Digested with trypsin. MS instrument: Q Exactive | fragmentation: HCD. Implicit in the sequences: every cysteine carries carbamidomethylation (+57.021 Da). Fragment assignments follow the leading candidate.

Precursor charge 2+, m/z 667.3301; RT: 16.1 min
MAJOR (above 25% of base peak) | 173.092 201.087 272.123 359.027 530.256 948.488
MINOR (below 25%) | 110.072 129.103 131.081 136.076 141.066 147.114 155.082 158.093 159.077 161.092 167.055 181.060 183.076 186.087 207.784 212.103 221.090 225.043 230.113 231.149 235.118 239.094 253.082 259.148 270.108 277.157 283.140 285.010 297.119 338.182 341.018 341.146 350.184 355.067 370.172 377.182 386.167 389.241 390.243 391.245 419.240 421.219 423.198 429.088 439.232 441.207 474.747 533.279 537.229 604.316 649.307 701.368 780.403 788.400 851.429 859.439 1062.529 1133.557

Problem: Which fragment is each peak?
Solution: imm H = 110.072 | int(SA-CO) = 131.081 | int(SA-H2O) = 141.066 | int(PG) = 155.082 | int(AN-CO) = 158.093 | int(SA) = 159.077 | y2 = 161.092 | a2 = 173.092 | b2-H2O = 183.076 | int(AN) = 186.087 | b2 = 201.087 | int(NP) = 212.103 | y3-H2O = 230.113 | int(HP) = 235.118 | b3 = 272.123 | int(ANP) = 283.140 | int(PGQS) = 370.172 | b4 = 386.167 | int(PALH) = 419.240 | int(PGQSA) = 441.207 | y10²⁺ = 474.747 | y6 = 530.256 | b6-NH3 = 537.229 | y7-H2O = 649.307 | y8 = 780.403 | y9 = 851.429 | y10 = 948.488 | y11 = 1062.529 | y12 = 1133.557

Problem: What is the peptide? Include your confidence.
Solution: AEANPALHPGQSAA
P(correct): 99%

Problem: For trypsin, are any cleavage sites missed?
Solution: There are none.